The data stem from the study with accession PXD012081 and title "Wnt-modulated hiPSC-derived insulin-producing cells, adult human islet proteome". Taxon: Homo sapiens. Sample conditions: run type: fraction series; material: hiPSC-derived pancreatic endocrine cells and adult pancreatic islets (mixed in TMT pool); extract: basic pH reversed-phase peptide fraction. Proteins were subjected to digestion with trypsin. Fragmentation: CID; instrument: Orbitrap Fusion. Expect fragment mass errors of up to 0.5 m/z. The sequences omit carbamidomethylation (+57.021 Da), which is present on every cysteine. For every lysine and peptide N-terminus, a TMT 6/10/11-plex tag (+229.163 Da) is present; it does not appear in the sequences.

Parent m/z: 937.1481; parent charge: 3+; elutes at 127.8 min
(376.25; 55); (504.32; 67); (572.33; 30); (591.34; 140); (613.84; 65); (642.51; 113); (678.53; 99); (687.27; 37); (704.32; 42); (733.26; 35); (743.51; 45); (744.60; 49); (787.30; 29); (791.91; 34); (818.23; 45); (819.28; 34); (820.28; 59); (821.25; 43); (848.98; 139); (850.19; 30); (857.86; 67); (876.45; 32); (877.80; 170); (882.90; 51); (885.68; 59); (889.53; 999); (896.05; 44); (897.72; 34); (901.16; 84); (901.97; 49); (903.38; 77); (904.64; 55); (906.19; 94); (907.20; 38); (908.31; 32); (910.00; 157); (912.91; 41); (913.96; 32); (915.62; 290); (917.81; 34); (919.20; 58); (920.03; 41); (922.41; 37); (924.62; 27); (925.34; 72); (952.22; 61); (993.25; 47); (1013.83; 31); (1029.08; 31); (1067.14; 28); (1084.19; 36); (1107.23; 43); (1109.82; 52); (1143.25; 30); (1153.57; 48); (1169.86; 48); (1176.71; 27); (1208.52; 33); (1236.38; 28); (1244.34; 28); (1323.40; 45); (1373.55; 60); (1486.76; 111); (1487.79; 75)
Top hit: AELVCLNNTEISENSSDLSQK - 0.99
Mods: only the fixed ones | Calculated monoisotopic mass: 2808.4217 Da | Mass error: +0.3 ppm | Bond coverage: 9 of 20 | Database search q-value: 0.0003 | Protein: Ankycorbin (RAI14, Q9P0K7) | Protein's organism: Homo sapiens
Annotation: 376.25 -> y1; 504.32 -> y2; 591.34 -> y3; 704.32 -> y4; 906.19 -> y6; 642.51 -> b4; 915.62 -> b6; 1373.55 -> b10; 1486.76 -> b11; 1153.57 -> b19²⁺; 889.53 -> y6-NH3; 678.53 -> b10-H2O²⁺; 907.20 -> y6 13C; 1487.79 -> b11 13C